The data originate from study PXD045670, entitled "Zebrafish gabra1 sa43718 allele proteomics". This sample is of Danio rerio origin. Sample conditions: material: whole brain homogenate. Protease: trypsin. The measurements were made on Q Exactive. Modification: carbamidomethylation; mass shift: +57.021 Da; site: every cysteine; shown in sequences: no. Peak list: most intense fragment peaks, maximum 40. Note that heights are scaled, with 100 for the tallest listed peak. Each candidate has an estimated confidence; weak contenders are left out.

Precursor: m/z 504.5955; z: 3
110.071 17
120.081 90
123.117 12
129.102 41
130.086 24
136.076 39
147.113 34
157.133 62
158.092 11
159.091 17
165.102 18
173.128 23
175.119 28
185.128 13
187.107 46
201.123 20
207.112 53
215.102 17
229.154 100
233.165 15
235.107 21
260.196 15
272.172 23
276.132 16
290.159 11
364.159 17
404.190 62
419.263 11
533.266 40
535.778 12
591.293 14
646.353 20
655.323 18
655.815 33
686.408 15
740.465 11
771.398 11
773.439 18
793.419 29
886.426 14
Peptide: ALQEALDHELTGSK, probability 90%
Chemical formula: C64H106N18O24
Calculated mass: 1510.7627 Da
Bonds covered: 5 of 13
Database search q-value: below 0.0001
Taxon: Danio rerio
Precursor neutral mass: 1510.765 Da
Ions assigned:
110.07,imm(H)
129.10,y1-H2O
130.09,y1-NH3
147.11,y1
157.13,a2
185.13,b2
535.78,y10++
591.29,y11-H2O++
655.32,y12-H2O++
655.82,y12-NH3++
771.40,y7
886.43,y8